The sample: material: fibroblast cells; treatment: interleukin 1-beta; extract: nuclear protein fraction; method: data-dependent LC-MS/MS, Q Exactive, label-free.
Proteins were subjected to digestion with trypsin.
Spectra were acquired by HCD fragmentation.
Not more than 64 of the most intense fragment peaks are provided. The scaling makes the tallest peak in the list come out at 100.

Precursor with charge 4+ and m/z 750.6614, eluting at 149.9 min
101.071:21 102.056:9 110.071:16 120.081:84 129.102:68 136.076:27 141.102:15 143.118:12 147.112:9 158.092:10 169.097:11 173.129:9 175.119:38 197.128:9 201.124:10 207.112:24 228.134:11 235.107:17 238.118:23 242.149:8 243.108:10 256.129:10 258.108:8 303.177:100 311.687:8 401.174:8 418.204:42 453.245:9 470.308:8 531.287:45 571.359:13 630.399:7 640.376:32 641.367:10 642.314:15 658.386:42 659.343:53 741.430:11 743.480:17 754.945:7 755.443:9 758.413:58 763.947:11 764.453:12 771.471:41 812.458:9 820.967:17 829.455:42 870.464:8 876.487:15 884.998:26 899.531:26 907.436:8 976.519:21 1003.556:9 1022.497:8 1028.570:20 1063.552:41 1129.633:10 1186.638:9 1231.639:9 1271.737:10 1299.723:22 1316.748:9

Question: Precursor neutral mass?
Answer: With 1.00728 as the proton mass, (m/z − 1.00728) × 4 = 2998.616 Da.

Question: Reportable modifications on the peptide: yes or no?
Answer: Yes, the peptide carries deamidation on N25.

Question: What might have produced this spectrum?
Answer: RLTVTSLQETGLKVNQPASFAVQLN[+0.9840]GAR
Match probability: 99%

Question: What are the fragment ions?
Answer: Imm-Q 101.071, Imm-E 102.056, Imm-F 120.081, internal PA-28 141.102, y1-17 158.092, internal PA 169.097, internal TV-28 173.129, y1 175.119, internal TV 201.124, internal SF-28 207.112, internal VQ 228.134, internal SF 235.107, internal PAS-18 238.118, internal LQ 242.149, internal NQ 243.108, internal PAS 256.129, internal QE 258.108, y3 303.177, y4-17 401.174, y4 418.204, b4 470.308, y5 531.287, b5 571.359, b6-18 640.376, b6-17 641.367, y6-17 642.314, b6 658.386, y6 659.343, a7 743.480, b14-18^2 754.945, b14-18^2+i 755.443, y7 758.413, b14^2 763.947, b14^2+i 764.453, b7 771.471, b15-17^2 812.458, b15^2 820.967, y8 829.455, b16-17^2 876.487, b16^2 884.998, b8 899.531, y9 976.519, b19-18^2 1003.556, b9 1028.570, y10 1063.552, b11 1186.638, y12 1231.639, a12 1271.737, b12 1299.723

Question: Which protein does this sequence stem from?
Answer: Filamin-C (FLNC, Q14315), residues 2410 to 2437.

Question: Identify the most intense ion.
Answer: The peak at m/z 303.177 comes from y3, that is, the last 3 residues (GAR), charge 1+.

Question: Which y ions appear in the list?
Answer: y1, y3, y4, y5, y6, y7, y8, y9, y10 and y12.

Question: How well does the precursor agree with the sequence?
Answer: Calculated m/z 750.6623 implies an error of -1.2 ppm.